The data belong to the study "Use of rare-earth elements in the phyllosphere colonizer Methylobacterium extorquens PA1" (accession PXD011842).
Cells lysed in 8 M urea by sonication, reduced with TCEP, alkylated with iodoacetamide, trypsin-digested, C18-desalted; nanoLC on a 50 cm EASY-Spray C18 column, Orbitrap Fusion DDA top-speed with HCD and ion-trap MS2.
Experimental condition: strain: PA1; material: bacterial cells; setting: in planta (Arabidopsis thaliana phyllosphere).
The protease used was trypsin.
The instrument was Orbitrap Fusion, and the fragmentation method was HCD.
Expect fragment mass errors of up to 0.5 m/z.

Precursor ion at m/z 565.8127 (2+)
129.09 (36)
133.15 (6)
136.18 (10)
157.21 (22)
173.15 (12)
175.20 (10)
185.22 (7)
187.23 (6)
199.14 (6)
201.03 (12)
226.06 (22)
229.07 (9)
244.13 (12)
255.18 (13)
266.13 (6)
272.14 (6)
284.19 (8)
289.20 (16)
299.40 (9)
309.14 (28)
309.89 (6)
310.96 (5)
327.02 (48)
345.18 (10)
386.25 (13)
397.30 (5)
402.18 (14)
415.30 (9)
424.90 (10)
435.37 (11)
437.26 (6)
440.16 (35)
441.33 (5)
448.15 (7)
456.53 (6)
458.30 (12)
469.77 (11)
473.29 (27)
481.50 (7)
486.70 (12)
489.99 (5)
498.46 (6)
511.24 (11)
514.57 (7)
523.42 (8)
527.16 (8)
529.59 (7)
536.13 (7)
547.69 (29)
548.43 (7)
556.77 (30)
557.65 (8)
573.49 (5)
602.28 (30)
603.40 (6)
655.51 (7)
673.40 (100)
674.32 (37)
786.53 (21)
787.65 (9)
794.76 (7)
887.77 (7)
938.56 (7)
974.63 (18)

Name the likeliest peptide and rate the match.
1. (+43.01)-LSTIAEAINR (prob. 0.90)

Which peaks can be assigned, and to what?
a1 129.09, b1 157.21, y1 175.20, b2-H2O 226.06, b2 244.13, y2-NH3 272.14, y2 289.20, b3 345.18, y3 402.18, b4-H2O 440.16, b4-H2O isotope 441.33, b4 458.30, y4 473.29, b5-H2O 511.24, parent-H2O^2+ 556.77, y5 602.28, y5 isotope 603.40, y6-H2O 655.51, y6 673.40, y6 isotope 674.32, y7 786.53, y7 isotope 787.65, b9-H2O 938.56, y9 974.63

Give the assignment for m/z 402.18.
For m/z 402.18, the assignment is y3: the last 3 residues (INR), charge 1+.

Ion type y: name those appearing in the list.
y1, y2, y3, y4, y5, y6, y7 and y9.

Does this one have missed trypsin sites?
Zero.